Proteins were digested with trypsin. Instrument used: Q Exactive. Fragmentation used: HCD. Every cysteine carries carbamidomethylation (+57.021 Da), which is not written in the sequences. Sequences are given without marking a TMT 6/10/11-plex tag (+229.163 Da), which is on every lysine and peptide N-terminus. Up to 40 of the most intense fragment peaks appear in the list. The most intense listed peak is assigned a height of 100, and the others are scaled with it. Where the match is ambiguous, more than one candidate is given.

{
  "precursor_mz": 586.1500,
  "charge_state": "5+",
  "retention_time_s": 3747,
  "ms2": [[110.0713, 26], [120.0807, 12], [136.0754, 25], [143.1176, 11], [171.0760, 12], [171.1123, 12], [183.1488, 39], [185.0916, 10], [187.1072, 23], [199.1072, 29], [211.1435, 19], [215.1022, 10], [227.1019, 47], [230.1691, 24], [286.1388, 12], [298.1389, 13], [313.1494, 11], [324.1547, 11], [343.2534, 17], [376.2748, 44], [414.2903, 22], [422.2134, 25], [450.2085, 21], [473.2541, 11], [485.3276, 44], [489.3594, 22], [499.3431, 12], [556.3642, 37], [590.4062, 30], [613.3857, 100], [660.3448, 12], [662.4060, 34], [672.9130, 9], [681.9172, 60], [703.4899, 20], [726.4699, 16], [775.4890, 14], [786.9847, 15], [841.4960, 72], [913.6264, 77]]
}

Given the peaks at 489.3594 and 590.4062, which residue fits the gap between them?
The separation is 101.0468, consistent with threonine (T) at residue mass 101.0477.

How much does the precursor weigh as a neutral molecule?
The neutral mass is 2925.714 Da, from (m/z − 1.00728) × 5.

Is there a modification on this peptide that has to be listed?
No, none.

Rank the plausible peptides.
IAAAGLDVTSPEPLPTNHPLLTLK, probability 90%

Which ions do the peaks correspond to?
376.2748: y1 +K
489.3594: y2 +L
590.4062: y3 +T
703.4899: y4 +L
913.6264: y6 +PL
681.9172: y10 2+
786.9847: y12 2+ +PL
343.2534: b1 +I
414.2903: b2 +A
485.3276: b3 +A
556.3642: b4 +A
613.3857: b5 +G
726.4699: b6 +L
841.4960: b7 +D
672.9130: y10-H2O 2+
143.1176: int(GL-CO)
171.1123: int(GL)
183.1488: int(PL-CO)
185.0916: int(SP)
187.1072: int(DV-CO)
199.1072: int(PT)
211.1435: int(PL)
215.1022: int(DV)
227.1019: int(PE)
286.1388: int(GLD)
313.1494: int(PTN)
324.1547: int(PEP)
450.2085: int(PTNH)
660.3448: int(PLPTNH)
110.0713: immonium H
230.1691: whole tag

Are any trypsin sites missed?
None were missed.

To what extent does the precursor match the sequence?
Compared with the calculated m/z (586.1462), the error amounts to +6.5 ppm.

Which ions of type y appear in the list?
y1, y2, y3, y4, y6, y10 and y12.